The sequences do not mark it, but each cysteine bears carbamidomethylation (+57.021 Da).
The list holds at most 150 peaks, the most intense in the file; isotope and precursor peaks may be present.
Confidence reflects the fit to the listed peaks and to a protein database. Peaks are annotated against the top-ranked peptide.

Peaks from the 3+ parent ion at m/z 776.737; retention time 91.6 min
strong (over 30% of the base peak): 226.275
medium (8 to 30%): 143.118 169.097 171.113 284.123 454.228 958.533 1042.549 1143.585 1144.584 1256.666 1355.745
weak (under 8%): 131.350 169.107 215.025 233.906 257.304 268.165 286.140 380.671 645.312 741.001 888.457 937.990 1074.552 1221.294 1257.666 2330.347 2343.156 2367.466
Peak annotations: 645.312 = y5; 1042.549 = y9; 1143.585 = y10 +T; 1256.666 = y11 +I; 1355.745 = y12 +V; 888.457 = y16++; 937.990 = y17++ +V; 171.113 = b2 +AV; 286.140 = b3 +D; 454.228 = b5 +PA; 143.118 = a2; 268.165 = internal PAV; 284.123 = internal DPA; 1144.584 = y10 isotope; 1257.666 = y11 isotope
Call: AVDPAVADYAVITGVQIHNW[+3.9949]GK
Confidence in the match: 0.35
Competing matches: -
Observed mass: 2327.189 Da

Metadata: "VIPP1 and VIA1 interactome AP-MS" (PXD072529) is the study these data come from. Species listed for the study: Synechocystis sp. PCC 6803 and Chlamydomonas reinhardtii. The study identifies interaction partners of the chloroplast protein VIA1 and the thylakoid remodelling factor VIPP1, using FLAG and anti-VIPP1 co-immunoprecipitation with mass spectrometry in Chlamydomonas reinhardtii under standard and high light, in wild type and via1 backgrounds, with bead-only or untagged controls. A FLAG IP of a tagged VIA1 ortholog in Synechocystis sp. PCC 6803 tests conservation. Sample conditions: extract: co-immunoprecipitation eluate, in-gel trypsin digest. Cleaved with trypsin. The experiment used HCD for fragmentation.